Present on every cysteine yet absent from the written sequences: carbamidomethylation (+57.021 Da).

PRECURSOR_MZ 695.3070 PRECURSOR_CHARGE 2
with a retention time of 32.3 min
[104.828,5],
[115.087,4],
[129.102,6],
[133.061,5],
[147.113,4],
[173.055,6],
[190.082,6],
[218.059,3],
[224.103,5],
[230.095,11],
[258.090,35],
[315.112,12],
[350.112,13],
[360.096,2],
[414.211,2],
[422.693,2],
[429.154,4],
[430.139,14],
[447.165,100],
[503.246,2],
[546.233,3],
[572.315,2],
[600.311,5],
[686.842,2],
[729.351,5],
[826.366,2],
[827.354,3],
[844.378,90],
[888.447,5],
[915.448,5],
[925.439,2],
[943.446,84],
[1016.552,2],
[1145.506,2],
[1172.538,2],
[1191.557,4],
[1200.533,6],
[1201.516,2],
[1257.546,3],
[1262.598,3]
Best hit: RQESVEDVPCGN (prob. 99%)
PTMs: only the fixed ones
Elemental formula: C54H88N18O23S
Mass error: +0.3 ppm
Intensity explained: 90%
Backbone bonds with an ion: 8 of 11
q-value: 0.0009
Protein: Tr-type G domain-containing protein (AXG93_1040s1360, A0A176VGF7)
Protein's organism: Marchantia polymorpha
Measured neutral mass: 1388.599 Da
Peptide ends: one end was not made by the enzyme
Assignments: 133.06 y1, 173.06 y2-NH3, 190.08 y2, 218.06 int. CG, 230.10 int. PC-CO, 258.09 int. PC, 315.11 int. PCG, 350.11 y3, 414.21 b3, 422.69 b7(2+), 429.15 y4-H2O, 430.14 y4-NH3, 447.17 y4, 546.23 y5, 572.32 a5, 600.31 b5, 729.35 b6, 826.37 b7-H2O, 827.35 b7-NH3, 844.38 b7, 915.45 a8, 925.44 b8-H2O, 943.45 b8, 1172.54 a10, 1200.53 b10, 1257.55 b11

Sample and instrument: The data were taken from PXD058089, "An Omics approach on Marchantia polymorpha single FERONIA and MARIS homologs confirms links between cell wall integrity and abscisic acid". Derived from Marchantia polymorpha. Sample conditions: run type: fraction series; material: thallus with rhizoids; pooled conditions: Tak-1, Tak-2, Mpfer-1, Mpmri-1; extract: strong cation exchange fractionation; fraction: SCX fraction 5. The peptides result from digestion with trypsin. Spectra from Q Exactive Plus, fragmentation method HCD.